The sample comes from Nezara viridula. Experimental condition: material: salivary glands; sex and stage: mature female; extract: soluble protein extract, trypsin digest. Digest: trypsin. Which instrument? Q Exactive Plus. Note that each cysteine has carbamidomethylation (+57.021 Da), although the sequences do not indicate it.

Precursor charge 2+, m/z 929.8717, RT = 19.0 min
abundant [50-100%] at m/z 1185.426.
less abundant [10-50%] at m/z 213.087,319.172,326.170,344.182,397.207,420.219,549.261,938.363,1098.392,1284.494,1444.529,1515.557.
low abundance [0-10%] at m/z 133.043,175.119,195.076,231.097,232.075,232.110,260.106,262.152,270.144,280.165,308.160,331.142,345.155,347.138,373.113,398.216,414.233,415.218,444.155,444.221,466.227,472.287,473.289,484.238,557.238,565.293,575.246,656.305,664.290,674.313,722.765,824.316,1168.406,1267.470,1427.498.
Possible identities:
1. ETLACVSCNCDETGSR (confidence 0.99)
Mods: only the fixed ones; Formula: C69H115N23O31S3; Share of listed intensity explained: 91%; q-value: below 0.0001; Protein: Uncharacterized protein (NEZAVI_LOCUS1047, A0A9P0E783); Species: Nezara viridula; Precursor neutral mass: 1857.729 Da
Annotation:
m/z 133.043: C(cam) immonium
m/z 175.119: y1
m/z 213.087: b2-H2O
m/z 231.097: b2
m/z 232.075: int(AC)
m/z 232.110: int(CV-CO)
m/z 260.106: int(CV)
m/z 262.152: y2
m/z 319.172: y3
m/z 326.170: b3-H2O
m/z 331.142: int(ACV)
m/z 344.182: b3
m/z 347.138: int(CVS)
m/z 397.207: b4-H2O
m/z 415.218: b4
m/z 420.219: y4
m/z 549.261: y5
m/z 557.238: b5-H2O
m/z 575.246: b5
m/z 656.305: b6-H2O
m/z 664.290: y6
m/z 674.313: b6
m/z 722.765: y12^2
m/z 824.316: y7
m/z 938.363: y8
m/z 1098.392: y9
m/z 1168.406: y10-NH3
m/z 1185.426: y10
m/z 1267.470: y11-NH3
m/z 1284.494: y11
m/z 1427.498: y12-NH3
m/z 1444.529: y12
m/z 1515.557: y13